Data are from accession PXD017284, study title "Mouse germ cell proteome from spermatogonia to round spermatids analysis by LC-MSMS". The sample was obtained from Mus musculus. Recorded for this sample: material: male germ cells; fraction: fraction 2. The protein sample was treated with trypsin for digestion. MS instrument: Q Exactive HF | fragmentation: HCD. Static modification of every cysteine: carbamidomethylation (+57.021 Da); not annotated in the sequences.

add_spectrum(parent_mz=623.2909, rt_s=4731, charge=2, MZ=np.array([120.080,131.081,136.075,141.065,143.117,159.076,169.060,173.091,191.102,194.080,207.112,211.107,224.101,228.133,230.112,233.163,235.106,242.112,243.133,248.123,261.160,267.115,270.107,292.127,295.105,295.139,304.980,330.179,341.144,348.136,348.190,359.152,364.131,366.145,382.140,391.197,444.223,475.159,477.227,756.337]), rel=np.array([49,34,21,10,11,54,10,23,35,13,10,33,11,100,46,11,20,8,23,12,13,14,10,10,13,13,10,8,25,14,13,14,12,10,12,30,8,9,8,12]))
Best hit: VQYMSFLEGTA, probability 99%
Modifications: none; Molecular formula: C56H84N12O18S; Mass error: -6.0 ppm; Explained intensity: 79%; Bond coverage: 5 of 10; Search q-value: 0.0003; Order taken from the database: V1-Q2, M4-F6, L7-E8, T10-A11
Assigned peaks: 120.080 immonium F, 131.081 internal-GT-CO, 136.075 immonium Y, 141.065 internal-GT-H2O, 159.076 internal-GT, 173.091 y2-H2O, 191.102 y2, 207.112 internal-SF-CO, 211.107 b2-NH3, 228.133 b2, 230.112 y3-H2O, 233.163 internal-FL-CO, 235.106 internal-SF, 243.133 internal-LE, 248.123 y3, 261.160 internal-FL, 292.127 internal-QY, 330.179 internal-SFL-H2O, 348.136 internal-MSF-H2O, 348.190 internal-SFL, 359.152 y4-H2O, 364.131 internal-YMS-H2O, 366.145 internal-MSF, 382.140 internal-YMS, 391.197 b3, 756.337 b6